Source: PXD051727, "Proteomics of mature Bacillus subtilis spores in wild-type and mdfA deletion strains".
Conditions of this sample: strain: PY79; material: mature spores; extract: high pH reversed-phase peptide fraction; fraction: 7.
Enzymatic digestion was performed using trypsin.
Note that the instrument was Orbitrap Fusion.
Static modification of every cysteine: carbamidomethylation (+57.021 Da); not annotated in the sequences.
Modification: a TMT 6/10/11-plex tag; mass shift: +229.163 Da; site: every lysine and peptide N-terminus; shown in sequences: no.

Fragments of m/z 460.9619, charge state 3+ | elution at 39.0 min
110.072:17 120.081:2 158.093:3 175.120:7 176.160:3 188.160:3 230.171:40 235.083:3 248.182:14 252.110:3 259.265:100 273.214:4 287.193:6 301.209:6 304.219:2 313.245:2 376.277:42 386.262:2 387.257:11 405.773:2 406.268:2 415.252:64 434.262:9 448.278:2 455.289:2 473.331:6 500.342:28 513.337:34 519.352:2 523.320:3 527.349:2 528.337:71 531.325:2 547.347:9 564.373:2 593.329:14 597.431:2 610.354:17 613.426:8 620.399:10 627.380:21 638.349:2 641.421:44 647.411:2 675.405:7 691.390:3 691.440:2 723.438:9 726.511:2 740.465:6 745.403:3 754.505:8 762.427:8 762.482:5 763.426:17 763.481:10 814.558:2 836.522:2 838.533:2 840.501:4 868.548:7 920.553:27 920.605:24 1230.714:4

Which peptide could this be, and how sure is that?
1. GQILINHK: 99%

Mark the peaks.
m/z 376.28: y1 +K
m/z 513.34: y2 +H
m/z 627.38: y3 +N
m/z 740.47: y4 +I
m/z 287.19: b1 +G
m/z 415.25: b2 +Q
m/z 528.34: b3 +I
m/z 641.42: b4 +L
m/z 754.51: b5 +I
m/z 868.55: b6 +N
m/z 610.35: y3-17
m/z 723.44: y4-17
m/z 836.52: y5-17
m/z 387.26: a2
m/z 500.34: a3
m/z 613.43: a4
m/z 726.51: a5
m/z 455.29: precursor-17^3
m/z 252.11: internal-NH
m/z 110.07: imm. H
m/z 230.17: cleaved tag

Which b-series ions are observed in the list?
b1, b2, b3, b4, b5 and b6.

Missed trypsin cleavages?
There are none.